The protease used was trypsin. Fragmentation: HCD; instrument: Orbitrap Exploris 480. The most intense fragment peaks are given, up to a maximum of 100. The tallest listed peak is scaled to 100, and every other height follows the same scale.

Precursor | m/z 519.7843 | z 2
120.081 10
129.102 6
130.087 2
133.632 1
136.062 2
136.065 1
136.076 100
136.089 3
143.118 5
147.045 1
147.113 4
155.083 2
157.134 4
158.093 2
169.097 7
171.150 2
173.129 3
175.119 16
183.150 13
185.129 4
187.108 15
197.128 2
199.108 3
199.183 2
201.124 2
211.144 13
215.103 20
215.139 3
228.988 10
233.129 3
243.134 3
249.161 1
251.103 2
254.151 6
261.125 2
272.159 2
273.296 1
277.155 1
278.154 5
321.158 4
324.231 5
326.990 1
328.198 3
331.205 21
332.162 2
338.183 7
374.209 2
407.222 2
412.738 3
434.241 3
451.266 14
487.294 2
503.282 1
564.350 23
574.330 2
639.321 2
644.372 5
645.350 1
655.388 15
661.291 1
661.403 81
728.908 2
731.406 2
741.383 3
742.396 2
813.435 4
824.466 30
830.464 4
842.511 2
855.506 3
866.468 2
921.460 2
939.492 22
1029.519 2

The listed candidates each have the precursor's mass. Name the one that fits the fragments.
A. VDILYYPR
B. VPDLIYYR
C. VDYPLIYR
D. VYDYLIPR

Answer: C
b and y ion matches: 5 for A, 4 for B, 10 for C and 4 for D.

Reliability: 99%
Assignments: Y immonium at 136.076, y1-NH3 at 158.093, y1 at 175.119, int(PL-CO) at 183.150, a2 at 187.108, int(PL) at 211.144, b2 at 215.103, int(YP-CO) at 233.129, int(IY-CO) at 249.161, int(YP) at 261.125, int(IY) at 277.155, y2-NH3 at 321.158, int(PLI) at 324.231, y5++ at 331.205, y2 at 338.183, int(YPL) at 374.209, y6++ at 412.738, y3-NH3 at 434.241, y3 at 451.266, int(YPLI) at 487.294, y4 at 564.350, y5-NH3 at 644.372, y5 at 661.403, y6 at 824.466, y7 at 939.492